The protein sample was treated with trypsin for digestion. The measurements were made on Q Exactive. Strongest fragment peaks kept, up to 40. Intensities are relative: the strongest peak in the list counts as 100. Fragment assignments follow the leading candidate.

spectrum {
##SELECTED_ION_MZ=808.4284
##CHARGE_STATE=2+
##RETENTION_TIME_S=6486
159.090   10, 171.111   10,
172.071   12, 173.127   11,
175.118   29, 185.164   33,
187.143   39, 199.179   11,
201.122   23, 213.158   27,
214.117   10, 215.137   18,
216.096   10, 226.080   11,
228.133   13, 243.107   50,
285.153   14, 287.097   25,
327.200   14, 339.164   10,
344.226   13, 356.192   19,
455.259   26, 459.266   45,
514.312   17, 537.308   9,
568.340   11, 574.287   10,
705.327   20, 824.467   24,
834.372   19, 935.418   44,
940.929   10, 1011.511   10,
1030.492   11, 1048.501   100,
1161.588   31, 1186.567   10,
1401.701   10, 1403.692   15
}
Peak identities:
ion	m/z
y1	175.12
a2	185.16
int LT-CO	187.14
b2	213.16
int VN	214.12
int LT	215.14
int VGA	228.13
int NQ	243.11
int GVGA	285.15
b3	327.20
int NQI	356.19
b4	455.26
y5	459.27
b5	568.34
y6	574.29
y7	705.33
y8	834.37
y9	935.42
y10-H2O	1030.49
y10	1048.50
y11	1161.59
y13	1403.69
Possible peptides:
* IVNQILTEMDGVGAR (confident)
PTMs: none
Calculated mass: 1614.8399 Da
Precursor mass error: +1.4 ppm
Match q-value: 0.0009